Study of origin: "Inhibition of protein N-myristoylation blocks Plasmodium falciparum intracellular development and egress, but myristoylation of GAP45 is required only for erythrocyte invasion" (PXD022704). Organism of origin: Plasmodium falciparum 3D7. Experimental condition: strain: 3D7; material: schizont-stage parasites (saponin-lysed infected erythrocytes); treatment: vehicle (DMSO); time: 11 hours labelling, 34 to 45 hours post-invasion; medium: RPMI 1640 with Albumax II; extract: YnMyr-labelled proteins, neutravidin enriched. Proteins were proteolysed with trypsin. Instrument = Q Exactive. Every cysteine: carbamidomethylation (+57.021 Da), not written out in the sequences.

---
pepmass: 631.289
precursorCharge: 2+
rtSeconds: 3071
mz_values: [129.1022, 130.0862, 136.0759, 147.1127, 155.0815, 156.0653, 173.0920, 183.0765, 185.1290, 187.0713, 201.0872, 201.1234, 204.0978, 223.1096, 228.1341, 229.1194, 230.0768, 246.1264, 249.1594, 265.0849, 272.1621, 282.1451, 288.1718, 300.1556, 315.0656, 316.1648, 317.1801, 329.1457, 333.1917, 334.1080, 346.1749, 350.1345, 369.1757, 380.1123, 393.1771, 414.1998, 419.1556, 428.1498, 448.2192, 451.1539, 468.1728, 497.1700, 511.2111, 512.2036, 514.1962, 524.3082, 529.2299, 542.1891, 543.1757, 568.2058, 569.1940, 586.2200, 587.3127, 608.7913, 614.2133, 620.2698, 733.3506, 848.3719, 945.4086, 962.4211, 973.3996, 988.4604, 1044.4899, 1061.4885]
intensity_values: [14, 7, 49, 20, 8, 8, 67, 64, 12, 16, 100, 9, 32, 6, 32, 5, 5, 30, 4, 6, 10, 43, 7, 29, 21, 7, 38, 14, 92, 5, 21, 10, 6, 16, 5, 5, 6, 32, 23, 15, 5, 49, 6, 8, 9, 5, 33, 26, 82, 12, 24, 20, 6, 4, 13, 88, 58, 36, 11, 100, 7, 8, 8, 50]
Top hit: [Delta:H(2)C(2)]-SSVNDIGDDWK
Assignment confidence: probable
Close rivals: nothing close
Mods: an acetaldehyde adduct on the N-terminus; Explained intensity: 57%; Protein: Avidin (AVD, P02701); Species: Gallus gallus; Neutral mass: 1260.563 Da; Stretches of unproven order: S1-S2, G7-D8
Assignments: 129.1022 = y1-H2O | 130.0862 = y1-NH3 | 147.1127 = y1 | 173.0920 = a2 | 183.0765 = b2-H2O | 201.0872 = b2 | 201.1234 = DI-CO internal | 229.1194 = DI internal | 230.0768 = ND internal | 272.1621 = a3 | 282.1451 = b3-H2O | 300.1556 = b3 | 316.1648 = y2-NH3 | 329.1457 = VND internal | 333.1917 = y2 | 414.1998 = b4 | 448.2192 = y3 | 511.2111 = b5-H2O | 512.2036 = b5-NH3 | 529.2299 = b5 | 620.2698 = y5 | 733.3506 = y6 | 848.3719 = y7 | 962.4211 = y8 | 1061.4885 = y9